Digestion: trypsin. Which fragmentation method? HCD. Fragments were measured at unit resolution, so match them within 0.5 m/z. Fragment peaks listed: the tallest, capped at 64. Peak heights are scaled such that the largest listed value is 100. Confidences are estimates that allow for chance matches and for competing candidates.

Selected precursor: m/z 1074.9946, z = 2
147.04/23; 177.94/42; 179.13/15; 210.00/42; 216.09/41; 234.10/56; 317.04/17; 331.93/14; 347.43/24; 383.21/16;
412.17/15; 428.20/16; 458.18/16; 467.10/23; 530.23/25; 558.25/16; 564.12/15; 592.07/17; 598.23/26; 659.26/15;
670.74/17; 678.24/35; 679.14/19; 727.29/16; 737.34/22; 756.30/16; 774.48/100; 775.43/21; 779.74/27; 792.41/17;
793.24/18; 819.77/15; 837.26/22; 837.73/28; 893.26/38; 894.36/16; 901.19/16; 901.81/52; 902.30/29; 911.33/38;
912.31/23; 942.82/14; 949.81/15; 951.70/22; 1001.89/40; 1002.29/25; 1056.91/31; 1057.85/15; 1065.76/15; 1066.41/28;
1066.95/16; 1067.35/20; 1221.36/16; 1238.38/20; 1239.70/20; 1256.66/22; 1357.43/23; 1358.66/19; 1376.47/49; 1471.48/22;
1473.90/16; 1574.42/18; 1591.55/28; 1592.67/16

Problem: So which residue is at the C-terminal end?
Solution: Lysine (K)

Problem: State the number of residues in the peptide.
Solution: 19 residues long.

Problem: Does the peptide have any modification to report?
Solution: No, none.

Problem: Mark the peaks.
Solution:
147.04  y1+ +K
234.10  y2+ +S
678.24  y6+
792.41  y7+ +N
893.26  y8+ +T
1238.38  y11+ +SEE
1591.55  y14+ +TDH
317.04  b3+ +KTS
558.25  b5+ +QL
659.26  b6+ +T
774.48  b7+ +D
911.33  b8+ +H
1471.48  b13+
779.74  b14++ +S
837.26  b15++ +D
901.81  b16++ +E
216.09  y2-H2O+
458.18  y4-H2O+
428.20  b4-NH3+
756.30  b7-H2O+
530.23  a5+
1001.89  b18++ or y18-H2O++
1357.43  b12+ or y12-H2O+
1065.76  p-H2O++
679.14  y6+ M+1
775.43  b7+ M+1
912.31  b8+ M+1
1592.67  y14+ M+1

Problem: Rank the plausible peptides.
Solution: KTSQLTDHSEETNSDELSK (almost certain, 99%)